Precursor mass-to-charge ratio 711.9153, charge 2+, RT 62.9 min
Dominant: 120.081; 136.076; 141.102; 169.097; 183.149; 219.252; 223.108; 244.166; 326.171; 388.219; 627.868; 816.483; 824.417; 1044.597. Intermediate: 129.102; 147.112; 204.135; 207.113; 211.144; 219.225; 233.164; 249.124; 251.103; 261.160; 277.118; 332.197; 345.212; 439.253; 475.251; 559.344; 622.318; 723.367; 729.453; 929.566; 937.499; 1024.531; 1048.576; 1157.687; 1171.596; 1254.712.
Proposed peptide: PAPLDLSAVTLTPK
Certainty: 0.99
Modified residues: none; Theoretical neutral mass: 1421.8130 Da; Error: +2.2 ppm; Matched intensity: 37%; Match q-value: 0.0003; Protein match: Ryanodine receptor (RyR, Q24498); Location: 969-982; Measured neutral mass: 1421.816 Da
Assignments: 129.102: y1-18, 141.102: a2, 147.112: y1, 169.097: b2, 244.166: y2, 326.171: PLD internal, 345.212: y3, 439.253: PLDL internal, 559.344: y5, 627.868: y12(2+), 729.453: y7, 816.483: y8, 929.566: y9, 1044.597: y10, 1157.687: y11

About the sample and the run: Species: Drosophila melanogaster. Conditions of this sample: material: flight muscle. The digestion used trypsin. Instrument: Q Exactive HF, HCD.